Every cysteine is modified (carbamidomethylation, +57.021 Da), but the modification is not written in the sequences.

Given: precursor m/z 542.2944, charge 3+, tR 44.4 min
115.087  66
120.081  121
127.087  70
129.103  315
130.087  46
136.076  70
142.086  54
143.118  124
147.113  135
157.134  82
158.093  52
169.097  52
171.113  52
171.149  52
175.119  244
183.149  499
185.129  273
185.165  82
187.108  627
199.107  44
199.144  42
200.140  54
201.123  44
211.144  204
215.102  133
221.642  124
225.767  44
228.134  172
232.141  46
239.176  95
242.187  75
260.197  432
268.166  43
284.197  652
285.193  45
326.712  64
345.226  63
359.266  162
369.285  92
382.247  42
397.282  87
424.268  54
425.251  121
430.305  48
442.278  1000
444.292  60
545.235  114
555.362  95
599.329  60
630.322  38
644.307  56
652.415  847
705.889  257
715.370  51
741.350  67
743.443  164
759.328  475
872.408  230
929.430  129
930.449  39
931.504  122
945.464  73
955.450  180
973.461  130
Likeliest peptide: DVASRDDLTPLPLGR
Confidence in the match: very high
Other contenders: none
Molecular formula: C69H117N21O24
Calculated mass: 1623.8580 Da
Error: +2.1 ppm
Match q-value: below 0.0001
Source protein: Sugar phosphate isomerase/epimerase (OGH68_12450, A0ABY6I5U6)
Location: 196-210
Taxon: Streptomyces peucetius
Marked peaks: 143.12 VA-CO internal; 158.09 y1-NH3; 171.11 VA internal; 175.12 y1; 183.15 PL-CO internal; 187.11 a2; 199.11 TP internal; 211.14 PL internal; 215.10 b2; 221.64 y4²⁺; 232.14 y2; 268.17 PLG internal; 326.71 y6²⁺; 345.23 y3; 424.27 y4-H2O; 425.25 y4-NH3; 442.28 y4; 555.36 y5; 644.31 b6; 652.42 y6; 705.89 y13²⁺; 759.33 b7; 872.41 b8; 945.46 a9; 955.45 b9-H2O; 973.46 b9

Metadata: Sample: Streptomyces peucetius subsp. caesius. The enzyme used for digestion was trypsin. The spectra come from Q Exactive HF, and fragmentation was by HCD.